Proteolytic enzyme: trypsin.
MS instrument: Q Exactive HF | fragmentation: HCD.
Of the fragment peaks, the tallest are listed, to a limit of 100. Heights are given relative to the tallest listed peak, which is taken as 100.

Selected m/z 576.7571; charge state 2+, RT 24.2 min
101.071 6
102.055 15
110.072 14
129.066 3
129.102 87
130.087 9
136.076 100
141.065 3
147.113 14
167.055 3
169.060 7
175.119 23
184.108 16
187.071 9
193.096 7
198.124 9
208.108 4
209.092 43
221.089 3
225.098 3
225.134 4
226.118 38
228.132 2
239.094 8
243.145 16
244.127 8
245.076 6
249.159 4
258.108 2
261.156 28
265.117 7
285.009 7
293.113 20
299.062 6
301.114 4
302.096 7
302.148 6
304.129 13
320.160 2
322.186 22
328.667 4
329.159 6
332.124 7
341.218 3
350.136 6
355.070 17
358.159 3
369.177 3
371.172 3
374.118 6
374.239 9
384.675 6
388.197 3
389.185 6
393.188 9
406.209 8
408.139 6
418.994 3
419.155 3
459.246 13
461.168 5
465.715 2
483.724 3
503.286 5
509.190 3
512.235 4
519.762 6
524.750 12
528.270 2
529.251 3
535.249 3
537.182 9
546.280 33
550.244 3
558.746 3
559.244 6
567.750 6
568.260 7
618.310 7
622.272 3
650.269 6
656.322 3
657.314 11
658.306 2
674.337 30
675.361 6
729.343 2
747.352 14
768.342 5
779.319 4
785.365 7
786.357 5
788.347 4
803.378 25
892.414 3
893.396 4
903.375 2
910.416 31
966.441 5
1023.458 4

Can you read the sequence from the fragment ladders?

Precursor m/z = 576.7571, charge = 2+, neutral mass = 1151.500 Da.

We read the y series from the C-terminus, starting from water plus a proton (19.018):
y1 175.119: +156.101 = R
y2 322.186: +147.067 = F
y3 459.246: +137.060 = H
y4 546.280: +87.034 = S
y5 674.337: +128.057 = Q
y6 803.378: +129.041 = E
y7 966.441: +163.063 = Y
y8 1023.458: +57.017 = G
From the last y ion to the intact peptide (MH+): 129.05 = E

b series read N-terminus first; origin at a proton (1.007):
b? 187.071: +186.064 = perhaps W, or A + D, or E + G (order unknown)
b? 350.136: +163.065 = Y

The sequence assigned to this spectrum is EGYEQSHFR, and its computed mass is 1151.500 Da.

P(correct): 0.99
Fragment matches: 101.071 = Q immonium | 102.055 = a1 | 110.072 = H immonium | 136.076 = Y immonium | 169.060 = b2-H2O | 175.119 = y1 | 187.071 = b2 | 322.186 = y2 | 328.667 = y5-H2O++ | 329.159 = y5-NH3++ | 332.124 = b3-H2O | 350.136 = b3 | 393.188 = y6-H2O++ | 459.246 = y3 | 461.168 = b4-H2O | 483.724 = y7++ | 512.235 = y8++ | 528.270 = y4-H2O | 529.251 = y4-NH3 | 546.280 = y4 | 567.750 = parent-H2O++ | 656.322 = y5-H2O | 657.314 = y5-NH3 | 674.337 = y5 | 785.365 = y6-H2O | 786.357 = y6-NH3 | 803.378 = y6 | 966.441 = y7 | 1023.458 = y8